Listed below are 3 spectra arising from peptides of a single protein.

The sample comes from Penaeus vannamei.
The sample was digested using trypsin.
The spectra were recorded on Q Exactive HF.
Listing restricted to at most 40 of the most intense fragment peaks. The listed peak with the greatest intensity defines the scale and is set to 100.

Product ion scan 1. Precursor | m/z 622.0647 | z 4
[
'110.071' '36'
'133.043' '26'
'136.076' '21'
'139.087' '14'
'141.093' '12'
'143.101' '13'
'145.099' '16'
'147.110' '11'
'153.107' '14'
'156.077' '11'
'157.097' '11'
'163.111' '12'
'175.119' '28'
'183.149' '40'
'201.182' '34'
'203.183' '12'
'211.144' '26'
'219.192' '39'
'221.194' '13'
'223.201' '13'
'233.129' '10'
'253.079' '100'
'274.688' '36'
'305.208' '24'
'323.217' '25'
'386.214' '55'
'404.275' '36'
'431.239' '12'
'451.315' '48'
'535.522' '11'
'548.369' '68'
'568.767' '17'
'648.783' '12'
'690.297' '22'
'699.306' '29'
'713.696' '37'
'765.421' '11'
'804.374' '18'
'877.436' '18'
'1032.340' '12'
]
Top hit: [+304.2054]-IRDGN[+0.9840]C[+57.0215]DC[+57.0215]TPLLGC[+57.0215]PK[+304.2054] [probable]
Marked peaks: 133.043 is Imm-C(cam); 274.688 is y(2)++; 431.239 is b(5)++; 451.315 is y(1); 548.369 is y(2); 568.767 is b(7)++; 648.783 is b(8)++; 690.297 is b(9)-H2O++; 699.306 is b(9)++; 765.421 is y(4); 804.374 is b(11)++

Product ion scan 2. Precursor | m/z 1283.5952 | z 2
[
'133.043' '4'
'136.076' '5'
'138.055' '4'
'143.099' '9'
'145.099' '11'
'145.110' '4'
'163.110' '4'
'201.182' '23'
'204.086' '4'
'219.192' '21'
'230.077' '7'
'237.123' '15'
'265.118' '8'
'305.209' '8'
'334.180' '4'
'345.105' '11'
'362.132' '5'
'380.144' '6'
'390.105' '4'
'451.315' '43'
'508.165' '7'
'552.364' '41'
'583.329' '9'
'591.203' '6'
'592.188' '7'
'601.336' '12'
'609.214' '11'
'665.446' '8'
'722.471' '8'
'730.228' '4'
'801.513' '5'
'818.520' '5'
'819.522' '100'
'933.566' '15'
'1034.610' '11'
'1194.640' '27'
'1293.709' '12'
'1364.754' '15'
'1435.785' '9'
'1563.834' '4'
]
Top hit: TYDNDC[+57.0215]SFQAAVC[+57.0215]TNPGLTK[+304.2054] [secure]
Marked peaks: 133.043 is Imm-C(cam); 136.076 is Imm-Y; 230.077 is int(DN); 237.123 is a(2); 265.118 is b(2); 345.105 is int(DND); 362.132 is b(3)-H2O; 380.144 is b(3); 390.105 is int(NDC[+57.0215]); 451.315 is y(1); 508.165 is int(YDND); 552.364 is y(2); 591.203 is b(5)-H2O; 592.188 is b(5)-NH3; 609.214 is b(5); 665.446 is y(3); 722.471 is y(4); 801.513 is y(5)-H2O; 819.522 is y(5); 933.566 is y(6); 1034.610 is y(7); 1194.640 is y(8); 1293.709 is y(9); 1364.754 is y(10); 1435.785 is y(11); 1563.834 is y(12)

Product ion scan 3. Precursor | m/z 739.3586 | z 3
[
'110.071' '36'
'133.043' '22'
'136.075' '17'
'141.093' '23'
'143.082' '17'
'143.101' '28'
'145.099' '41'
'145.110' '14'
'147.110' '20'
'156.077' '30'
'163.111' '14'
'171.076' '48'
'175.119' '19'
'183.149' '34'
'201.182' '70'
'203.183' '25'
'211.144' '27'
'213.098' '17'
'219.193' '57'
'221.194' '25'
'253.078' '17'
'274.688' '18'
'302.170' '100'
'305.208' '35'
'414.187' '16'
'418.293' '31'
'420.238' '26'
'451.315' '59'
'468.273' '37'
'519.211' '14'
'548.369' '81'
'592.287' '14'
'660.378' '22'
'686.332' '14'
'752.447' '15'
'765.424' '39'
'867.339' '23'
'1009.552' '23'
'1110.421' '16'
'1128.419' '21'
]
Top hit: [+304.2054]-DGN[+0.9840]C[+57.0215]DC[+57.0215]TPLLGC[+57.0215]PK[+304.2054] [probable]
Marked peaks: 133.043 is Imm-C(cam); 274.688 is y(2)++; 420.238 is b(1); 451.315 is y(1); 548.369 is y(2); 592.287 is b(3); 765.424 is y(4); 867.339 is b(5); 1110.421 is b(7)-H2O; 1128.419 is b(7)

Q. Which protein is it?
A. Kazal-type proteinase inhibitor (Q673H2).

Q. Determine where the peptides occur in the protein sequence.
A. TYDNDCSFQAAVCTNPGLTK (143-162), IRDGNCDCTPLLGCPK (163-178), DGNCDCTPLLGCPK (165-178).

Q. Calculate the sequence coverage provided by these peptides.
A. Residue count: 36 covered of 226 total (16%).